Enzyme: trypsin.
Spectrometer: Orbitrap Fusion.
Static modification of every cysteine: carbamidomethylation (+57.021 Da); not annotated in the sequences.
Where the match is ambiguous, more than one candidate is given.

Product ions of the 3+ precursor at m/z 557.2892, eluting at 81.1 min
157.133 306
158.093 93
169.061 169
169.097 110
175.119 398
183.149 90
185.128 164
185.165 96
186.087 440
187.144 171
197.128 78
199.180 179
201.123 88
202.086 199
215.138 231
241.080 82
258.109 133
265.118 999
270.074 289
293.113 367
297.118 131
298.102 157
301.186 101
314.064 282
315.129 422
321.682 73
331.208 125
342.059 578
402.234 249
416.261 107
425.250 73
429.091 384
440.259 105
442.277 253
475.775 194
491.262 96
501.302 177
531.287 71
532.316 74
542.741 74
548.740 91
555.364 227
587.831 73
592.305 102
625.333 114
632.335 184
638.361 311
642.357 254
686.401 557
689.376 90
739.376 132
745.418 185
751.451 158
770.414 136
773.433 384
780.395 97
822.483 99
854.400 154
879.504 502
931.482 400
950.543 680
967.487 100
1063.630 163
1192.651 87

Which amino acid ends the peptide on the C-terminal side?
K (lysine).

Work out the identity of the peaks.
y(3)	301.186
y(4)	402.234
y(5)	501.302
y(6)	638.361
y(7)	751.451
y(8)	822.483
y(9)	879.504
y(9)++	440.259
y(10)	950.543
y(10)++	475.775
y(11)	1063.630
y(11)++	532.316
y(14)++	689.376
b(2)	293.113
y(12)-H2O++	587.831
a(2)	265.118
EGQ-H2O internal	297.118
EGQ internal	315.129

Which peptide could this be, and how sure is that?
YEGQEIAGALHVTGPK 99%
Likely co-fragmented peptide: AAAAGCVVIDNSSLYR/3 at m/z 556.28, with y(1) 175.119, y(5) 625.333, y(6) 739.376, y(7) 854.400, y(8) 967.487